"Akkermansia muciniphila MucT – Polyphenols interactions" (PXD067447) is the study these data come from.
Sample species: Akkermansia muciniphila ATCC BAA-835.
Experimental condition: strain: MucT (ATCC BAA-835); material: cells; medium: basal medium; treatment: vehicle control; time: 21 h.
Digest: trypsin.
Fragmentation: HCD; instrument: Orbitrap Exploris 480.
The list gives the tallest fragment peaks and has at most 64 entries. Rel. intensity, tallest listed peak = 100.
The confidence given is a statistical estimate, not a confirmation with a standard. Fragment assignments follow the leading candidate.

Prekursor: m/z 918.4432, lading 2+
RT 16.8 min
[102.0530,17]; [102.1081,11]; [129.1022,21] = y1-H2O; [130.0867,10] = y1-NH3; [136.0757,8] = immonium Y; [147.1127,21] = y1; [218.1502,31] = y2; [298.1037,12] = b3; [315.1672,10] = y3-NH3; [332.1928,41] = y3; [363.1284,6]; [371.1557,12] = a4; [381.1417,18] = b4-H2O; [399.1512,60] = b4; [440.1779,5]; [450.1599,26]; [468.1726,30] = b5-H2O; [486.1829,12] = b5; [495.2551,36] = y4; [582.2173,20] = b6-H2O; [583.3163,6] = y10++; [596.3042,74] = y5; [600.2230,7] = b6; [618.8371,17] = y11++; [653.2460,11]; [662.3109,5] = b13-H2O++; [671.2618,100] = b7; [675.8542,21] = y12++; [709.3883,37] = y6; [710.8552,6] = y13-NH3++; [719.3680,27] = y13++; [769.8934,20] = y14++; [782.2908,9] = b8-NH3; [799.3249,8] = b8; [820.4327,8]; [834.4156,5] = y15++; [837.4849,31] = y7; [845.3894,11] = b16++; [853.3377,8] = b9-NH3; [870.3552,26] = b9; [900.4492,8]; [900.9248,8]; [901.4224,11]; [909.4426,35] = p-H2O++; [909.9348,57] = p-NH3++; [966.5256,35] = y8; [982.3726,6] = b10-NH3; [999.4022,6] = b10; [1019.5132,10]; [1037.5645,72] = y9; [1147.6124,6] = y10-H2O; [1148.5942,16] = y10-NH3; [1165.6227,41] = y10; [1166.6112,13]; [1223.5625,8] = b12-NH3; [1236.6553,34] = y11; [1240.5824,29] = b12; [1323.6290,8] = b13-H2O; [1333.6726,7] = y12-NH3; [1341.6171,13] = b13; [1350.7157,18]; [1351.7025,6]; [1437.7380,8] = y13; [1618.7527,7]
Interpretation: [Gln->pyro-Glu]-QGETSNAQAEKITYNAK
Probability correct: 0.99
Modified residues: cyclisation to pyroglutamate on the N-terminus
Mass error: +1.2 ppm
Protein: Organic solvent tolerance-like N-terminal domain-containing protein (Amuc_0678, B2UPY0)
Location: 238-254
Neutral mass: 1834.872 Da
Order not shown by the fragments: Q1-G2